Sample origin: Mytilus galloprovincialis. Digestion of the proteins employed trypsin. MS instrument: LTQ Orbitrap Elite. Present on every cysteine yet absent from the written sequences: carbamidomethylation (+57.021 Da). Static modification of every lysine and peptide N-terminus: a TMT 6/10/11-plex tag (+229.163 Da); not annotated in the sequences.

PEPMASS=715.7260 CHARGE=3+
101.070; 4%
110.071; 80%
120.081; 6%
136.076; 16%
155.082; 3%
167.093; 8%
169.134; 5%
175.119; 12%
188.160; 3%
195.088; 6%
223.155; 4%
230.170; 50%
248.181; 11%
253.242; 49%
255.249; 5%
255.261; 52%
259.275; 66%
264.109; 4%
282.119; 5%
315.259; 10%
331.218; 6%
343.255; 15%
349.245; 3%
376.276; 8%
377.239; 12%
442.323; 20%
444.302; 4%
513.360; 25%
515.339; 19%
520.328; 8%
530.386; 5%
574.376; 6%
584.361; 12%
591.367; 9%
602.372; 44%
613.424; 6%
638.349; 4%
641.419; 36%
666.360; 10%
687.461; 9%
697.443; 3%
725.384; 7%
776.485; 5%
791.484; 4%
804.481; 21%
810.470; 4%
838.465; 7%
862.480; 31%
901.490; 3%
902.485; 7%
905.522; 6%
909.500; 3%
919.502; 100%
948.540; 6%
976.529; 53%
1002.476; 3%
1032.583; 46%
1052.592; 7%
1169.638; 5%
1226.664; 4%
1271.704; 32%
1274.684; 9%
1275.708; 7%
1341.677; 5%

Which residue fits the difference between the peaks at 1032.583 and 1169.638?
For a gap of 137.055, the match is histidine (H), with residue mass 137.059.

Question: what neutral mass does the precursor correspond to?
With 1.00728 as the proton mass, (m/z − 1.00728) × 3 = 2144.156 Da.

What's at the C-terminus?
R, that is, arginine.

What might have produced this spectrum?
IVAQYN(deam)GHLGPVYSLQR
Confidence: 98%

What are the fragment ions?
101.070	Imm-Q
110.071	Imm-H
136.076	Imm-Y
155.082	GP internal
167.093	GH-CO internal
175.119	y1+
195.088	GH internal
230.170	cleaved tag
315.259	a1+
343.255	b1+
442.323	b2+
513.360	b3+
613.424	a4+
641.419	b4+
666.360	y5+
776.485	a5+
804.481	b5+
862.480	y7+
901.490	b6-H2O+
902.485	b6-NH3+
919.502	b6+
948.540	a7+
976.529	b7+
1032.583	y9+
1169.638	y10+
1226.664	b9+

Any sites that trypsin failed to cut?
None present.

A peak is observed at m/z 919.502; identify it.
The ion observed at m/z 919.502 is b6+. It represents the first 6 residues (IVAQYN), charge 1+.